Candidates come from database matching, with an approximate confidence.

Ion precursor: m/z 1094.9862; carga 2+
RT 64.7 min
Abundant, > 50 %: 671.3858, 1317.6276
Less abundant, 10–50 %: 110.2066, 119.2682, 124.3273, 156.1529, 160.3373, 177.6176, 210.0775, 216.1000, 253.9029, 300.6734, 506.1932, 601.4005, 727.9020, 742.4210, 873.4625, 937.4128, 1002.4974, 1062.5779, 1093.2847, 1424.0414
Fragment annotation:
mz,ion
671.3858,y6+
742.4210,y7+ +A
873.4625,y8+ +M
1002.4974,y9+ +E
1317.6276,y11+ +WE
216.1000,int SQ
Putative IDs:
1) WEPSQEDWEEMAPLSQAR: highly likely, 90%
Mods: none; Matched intensity: 47%; Bond coverage: 5 of 17; Species: Homo sapiens; Residues whose order the peaks leave open: W1-D7, W8-E9, P13-R18

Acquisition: The analysed material came from Homo sapiens. Enzyme: trypsin. The data were collected using HCD fragmentation.